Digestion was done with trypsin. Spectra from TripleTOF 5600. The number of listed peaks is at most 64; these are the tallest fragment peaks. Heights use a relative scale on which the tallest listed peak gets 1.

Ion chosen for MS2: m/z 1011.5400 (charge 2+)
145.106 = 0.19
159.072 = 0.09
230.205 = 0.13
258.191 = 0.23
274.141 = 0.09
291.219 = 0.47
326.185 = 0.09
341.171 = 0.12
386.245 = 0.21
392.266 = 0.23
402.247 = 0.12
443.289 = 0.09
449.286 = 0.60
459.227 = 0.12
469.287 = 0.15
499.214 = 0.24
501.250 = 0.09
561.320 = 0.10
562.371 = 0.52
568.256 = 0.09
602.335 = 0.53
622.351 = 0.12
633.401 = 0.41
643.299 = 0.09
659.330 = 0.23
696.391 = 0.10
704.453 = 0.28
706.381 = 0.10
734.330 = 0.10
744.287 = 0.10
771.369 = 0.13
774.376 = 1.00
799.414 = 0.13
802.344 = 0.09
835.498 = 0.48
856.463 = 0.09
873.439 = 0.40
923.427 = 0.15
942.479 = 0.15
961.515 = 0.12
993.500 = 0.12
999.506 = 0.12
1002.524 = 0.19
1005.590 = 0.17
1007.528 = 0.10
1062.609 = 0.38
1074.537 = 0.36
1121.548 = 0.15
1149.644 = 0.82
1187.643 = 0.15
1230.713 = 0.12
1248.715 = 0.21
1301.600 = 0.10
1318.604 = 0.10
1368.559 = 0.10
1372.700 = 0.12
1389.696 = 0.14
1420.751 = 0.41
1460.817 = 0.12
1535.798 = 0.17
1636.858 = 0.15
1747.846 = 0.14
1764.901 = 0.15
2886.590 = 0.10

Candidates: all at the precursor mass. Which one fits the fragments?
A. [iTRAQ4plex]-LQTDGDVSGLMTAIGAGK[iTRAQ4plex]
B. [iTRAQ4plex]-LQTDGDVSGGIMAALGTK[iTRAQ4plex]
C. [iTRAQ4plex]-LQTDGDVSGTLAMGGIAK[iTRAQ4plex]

Option B. Matching b and y ions: 14 for A, 22 for B and 14 for C.

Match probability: 99%
Fragment ions: 774.376 is b6+ | 1149.644 is y11+ | 449.286 is y3+ | 602.335 is b4+ | 562.371 is y4+ | 835.498 is y7+ | 291.219 is y1+ | 1420.751 is y14+ | 633.401 is y5+ | 873.439 is b7+ | 1062.609 is y10+ | 1074.537 is b10+ | 704.453 is y6+ | 258.191 is b1+ | 392.266 is y2+ | 386.245 is b2+ | 1248.715 is y12+ | 1002.524 is p-H2O++ | 1005.590 is y9+ | 1535.798 is y15+ | 1636.858 is y16+ | 1764.901 is y17+ | 469.287 is b3-H2O+ | 942.479 is b8-H2O+ | 1389.696 is b13+ | 1747.846 is y17-NH3+ | 1230.713 is y12-H2O+ | 1301.600 is b12-NH3+